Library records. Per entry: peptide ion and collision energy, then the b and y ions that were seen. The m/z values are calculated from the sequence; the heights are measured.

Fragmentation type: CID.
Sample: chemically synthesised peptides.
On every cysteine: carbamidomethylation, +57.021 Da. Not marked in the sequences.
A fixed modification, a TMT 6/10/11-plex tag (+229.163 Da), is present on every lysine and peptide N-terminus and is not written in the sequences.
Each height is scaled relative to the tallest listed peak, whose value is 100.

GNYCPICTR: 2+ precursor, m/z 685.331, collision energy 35
276.167 4 y2
287.192 8 b1
401.235 27 b2
436.197 9 y3
542.239 3 y8++
549.281 4 y4
564.298 27 b3
646.334 49 y5
724.329 100 b4
806.365 30 y6
821.381 8 b5
934.465 61 b6
969.428 24 y7
1083.471 13 y8
1094.496 21 b7
1195.544 17 b8

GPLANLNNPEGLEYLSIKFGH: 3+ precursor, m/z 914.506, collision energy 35
287.192 4 b1
359.216 5 y4++
360.167 11 y3
384.244 1 b2
415.758 5 y5++
459.274 12 y6++
497.328 9 b3
515.816 8 y7++
568.366 24 b4
597.348 20 y8++
661.869 16 y9++
682.409 28 b5
717.424 61 y4
718.411 29 y10++
746.922 13 y11++
795.493 58 b6
811.443 25 y12++
830.509 39 y5
859.969 83 y13++
917.541 9 y6
974.012 7 y15++
1023.578 100 b8
1030.625 38 y7
1087.576 11 y17++
1120.631 9 b9
1123.094 8 y18++
1179.636 5 y19++
1191.675 76 b18++
1193.688 28 y8
1228.163 5 y20++
1249.674 20 b10
1265.209 43 b19++
1293.720 58 b20++
1306.695 12 b11
1322.731 16 y9
1419.779 8 b12
1435.815 4 y10
1492.836 9 y11
1548.822 5 b13
1621.879 1 y12
1711.885 3 b14
1718.932 5 y13

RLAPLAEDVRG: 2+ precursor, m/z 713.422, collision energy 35
331.209 67 y3
386.271 3 b1
446.236 4 y4
490.808 1 b7++
499.355 3 b2
548.322 9 b8++
570.393 3 b3
575.278 1 y5
597.856 3 b9++
646.315 4 y6
667.445 6 b4
675.906 20 b10++
780.529 2 b5
851.566 1 b6
856.452 2 y8
927.489 2 y9
980.609 6 b7
1040.573 6 y10
1095.636 100 b8
1194.704 1 b9

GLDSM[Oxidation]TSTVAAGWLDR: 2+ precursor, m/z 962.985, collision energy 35
287.192 4 b1
400.276 9 b2
403.230 3 y3
515.303 100 b3
589.309 4 y4
602.335 9 b4
646.331 11 y5
717.368 10 y6
749.370 4 b5
788.405 18 y7
850.418 3 b6
887.473 10 y8
937.450 4 b7
988.521 7 y9
1038.497 4 b8
1075.553 18 y10
1137.566 8 b9
1176.601 11 y11
1208.603 8 b10
1279.640 8 b11
1323.636 2 y12
1336.662 4 b12
1410.668 37 y13
1522.741 2 b13
1525.695 4 y14
1635.825 1 b14
1750.852 14 b15

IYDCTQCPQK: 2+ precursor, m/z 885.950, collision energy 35
343.254 18 b1
376.276 23 y1
504.334 3 y2
506.318 12 b2
601.387 62 y3
621.345 100 b3
714.826 2 y9++
761.418 32 y4
781.375 12 b4
990.524 11 y6
1010.481 22 b6
1150.555 84 y7
1170.512 33 b7
1265.582 20 y8
1395.623 10 b9
1428.645 35 y9

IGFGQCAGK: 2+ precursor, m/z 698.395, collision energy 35
343.254 25 b1
376.276 11 y1
400.276 18 b2
433.297 23 y2
504.334 17 y3
547.344 24 b3
604.366 13 b4
664.365 28 y4
732.424 18 b5
792.424 8 y5
849.445 44 y6
892.455 14 b6
963.492 13 b7
996.513 20 y7
1020.513 10 b8
1053.535 100 y8

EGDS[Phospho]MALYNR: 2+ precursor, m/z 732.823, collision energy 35
289.162 6 y2
359.213 13 b1
416.234 5 b2
452.225 29 y3
531.261 100 b3
565.309 29 y4
636.346 27 y5
698.260 7 b4
767.387 63 y6
829.300 2 b5
900.337 27 b6
934.385 46 y7
1013.421 27 b7
1049.412 1 y8
1106.434 8 y9
1176.485 14 b8
1290.527 10 b9

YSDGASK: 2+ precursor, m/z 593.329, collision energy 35
353.700 3 y5++
376.276 58 y1
393.234 68 b1
397.216 2 y6++
463.308 70 y2
480.266 65 b2
534.345 23 y3
595.292 6 b3
652.314 17 b4
706.393 29 y5
723.351 23 b5
793.425 100 y6
810.383 25 b6

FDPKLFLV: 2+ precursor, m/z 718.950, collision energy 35
377.239 10 b1
378.239 1 y3
473.320 4 y6++
491.323 7 y4
492.266 100 b2
530.334 19 b5++
589.318 12 b3
603.868 42 b6++
660.410 37 b7++
945.633 90 y6
946.576 40 b4
1059.660 1 b5
1060.660 6 y7